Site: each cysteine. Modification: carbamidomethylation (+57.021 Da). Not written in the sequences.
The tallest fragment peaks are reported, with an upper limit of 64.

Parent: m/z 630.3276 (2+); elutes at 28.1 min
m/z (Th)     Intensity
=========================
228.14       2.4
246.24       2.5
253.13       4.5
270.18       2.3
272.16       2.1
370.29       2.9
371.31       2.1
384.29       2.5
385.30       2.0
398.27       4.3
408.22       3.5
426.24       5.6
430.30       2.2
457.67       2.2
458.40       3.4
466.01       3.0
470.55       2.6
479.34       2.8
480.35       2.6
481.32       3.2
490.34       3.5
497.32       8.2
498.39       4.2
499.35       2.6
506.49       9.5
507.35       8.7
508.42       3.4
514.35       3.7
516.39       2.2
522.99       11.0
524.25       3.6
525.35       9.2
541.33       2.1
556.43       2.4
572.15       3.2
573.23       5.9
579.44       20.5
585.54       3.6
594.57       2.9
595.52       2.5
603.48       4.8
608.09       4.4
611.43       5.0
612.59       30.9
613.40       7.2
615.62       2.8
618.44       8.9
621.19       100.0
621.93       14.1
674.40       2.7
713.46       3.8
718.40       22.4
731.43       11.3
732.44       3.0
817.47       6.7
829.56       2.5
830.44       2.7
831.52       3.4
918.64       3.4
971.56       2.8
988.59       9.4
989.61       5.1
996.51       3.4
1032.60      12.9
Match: QVNTVDIEDVK
Posterior probability: 99%
Modifications: none
Molecular formula: C53H90N14O21
Explained intensity: 40%
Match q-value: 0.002
From protein: Manganese-dependent inorganic pyrophosphatase (ppaC, P37487)
Position in protein: 218-228
Protein's organism: Bacillus subtilis
Observed mass: 1258.641 Da
Annotation:
246.24  y_2
490.34  y_4
603.48  y_5
718.40  y_6
817.47  y_7
918.64  y_8
1032.60  y_9
426.24  b_4-NH3
524.25  b_5-H2O
525.35  b_5-NH3
996.51  b_9-H2O
621.19  precursor-H2O²⁺

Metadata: Sample origin: Bacillus subtilis subsp. subtilis str. 168. Recorded for this sample: strain: 168 trp+; material: cells (intracellular proteins); extract: Lys-C digest; method: LTQ Orbitrap Elite, CID. Peptides were fragmented with CID. Fragments were measured at unit resolution, so match them within 0.5 m/z.